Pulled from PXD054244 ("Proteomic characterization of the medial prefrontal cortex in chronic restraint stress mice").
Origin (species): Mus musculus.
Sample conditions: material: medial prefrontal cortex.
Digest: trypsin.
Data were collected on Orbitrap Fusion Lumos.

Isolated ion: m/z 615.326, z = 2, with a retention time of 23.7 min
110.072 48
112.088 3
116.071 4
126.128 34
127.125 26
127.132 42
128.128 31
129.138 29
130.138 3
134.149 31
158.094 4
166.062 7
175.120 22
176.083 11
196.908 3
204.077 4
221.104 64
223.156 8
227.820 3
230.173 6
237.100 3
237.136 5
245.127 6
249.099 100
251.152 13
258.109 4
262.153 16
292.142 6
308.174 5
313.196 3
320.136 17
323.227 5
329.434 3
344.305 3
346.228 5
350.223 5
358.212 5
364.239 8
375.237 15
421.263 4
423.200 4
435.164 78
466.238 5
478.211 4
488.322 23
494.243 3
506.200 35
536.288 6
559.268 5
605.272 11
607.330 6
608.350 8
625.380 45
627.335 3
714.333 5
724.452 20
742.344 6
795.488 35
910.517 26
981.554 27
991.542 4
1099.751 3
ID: Q[Ammonia-loss]HADAVHLISR (0.75) or another sequence or form (0.25)
Neutral mass: 1228.637 Da
Annotation:
ion	m/z
H immonium	110.072
R-NH3 immonium	112.088
y1-NH3	158.094
y1	175.120
a2	221.104
int HL-CO	223.156
int VH	237.136
y2-NH3	245.127
b2	249.099
int HL	251.152
int ADA	258.109
y2	262.153
a3	292.142
int AVH	308.174
y5²⁺	313.196
b3	320.136
int VHL	350.223
y3-NH3	358.212
int HLI	364.239
y3	375.237
int DAVH	423.200
b4	435.164
y4	488.322
b5	506.200
b6	605.272
y5-NH3	608.350
y5	625.380
y6	724.452
y7	795.488
y8	910.517
y9	981.554